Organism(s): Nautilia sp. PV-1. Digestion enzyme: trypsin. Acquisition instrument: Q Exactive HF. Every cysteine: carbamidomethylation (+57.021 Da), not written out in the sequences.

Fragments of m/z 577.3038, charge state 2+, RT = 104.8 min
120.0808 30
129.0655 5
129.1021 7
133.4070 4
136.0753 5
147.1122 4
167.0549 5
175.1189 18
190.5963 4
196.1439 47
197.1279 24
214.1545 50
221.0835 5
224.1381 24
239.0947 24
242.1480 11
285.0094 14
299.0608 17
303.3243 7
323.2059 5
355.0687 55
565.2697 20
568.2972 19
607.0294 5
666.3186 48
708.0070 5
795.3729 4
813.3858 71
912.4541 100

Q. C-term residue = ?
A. R = arginine.

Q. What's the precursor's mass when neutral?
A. The expression (m/z − 1.00728) × 2 evaluates to 1152.593 Da.

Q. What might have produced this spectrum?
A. QIVFTNFER 99%

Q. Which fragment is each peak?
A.
175.1189 y1
565.2697 y4
666.3186 y5
813.3858 y6
912.4541 y7
242.1480 b2
795.3729 y6-H2O
224.1381 b2-H2O
323.2059 b3-H2O
214.1545 a2
568.2972 p-H2O++
120.0808 immonium F

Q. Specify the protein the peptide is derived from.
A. Oligoendopeptidase F (NAMH_0499, B9L8F9, Nautilia profundicola), residues 437 to 445.